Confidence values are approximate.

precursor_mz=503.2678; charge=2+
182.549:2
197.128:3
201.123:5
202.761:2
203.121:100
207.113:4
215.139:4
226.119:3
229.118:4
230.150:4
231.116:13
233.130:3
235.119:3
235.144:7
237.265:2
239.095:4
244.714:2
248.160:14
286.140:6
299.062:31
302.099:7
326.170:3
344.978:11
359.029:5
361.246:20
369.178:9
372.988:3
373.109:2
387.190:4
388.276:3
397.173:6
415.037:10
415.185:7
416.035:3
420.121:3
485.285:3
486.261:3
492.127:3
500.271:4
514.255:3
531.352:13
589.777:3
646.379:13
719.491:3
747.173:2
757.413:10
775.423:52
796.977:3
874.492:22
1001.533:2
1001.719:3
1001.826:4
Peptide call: MVEDGILTK, 99%
Mods: none
Calculated mass: 1004.5212 Da
Bond coverage: 6 of 8
Protein match: DUF3467 domain-containing protein (CT0924, Q8KDX0)
Neutral mass: 1004.521 Da
Residues the ladder does not order: G5-I6, T8-K9
Assigned peaks: 203.121 a2, 775.423 y7, 874.492 y8, 361.246 y3, 248.160 y2, 646.379 y6, 231.116 b2, 531.352 y5, 757.413 y7-H2O, 302.099 internal-EDG, 415.185 internal-EDGI, 286.140 internal-DGI, 201.123 internal-VE-CO, 230.150 y2-H2O, 229.118 internal-VE, 215.139 internal-LT, 197.128 internal-LT-H2O

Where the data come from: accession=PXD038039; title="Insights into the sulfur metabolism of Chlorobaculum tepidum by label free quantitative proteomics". Species sampled: Chlorobaculum tepidum TLS. Sample details: material: whole cell lysate; time: 20 hours post incubation. The peptides come from proteins digested with trypsin. Fragmentation technique: HCD.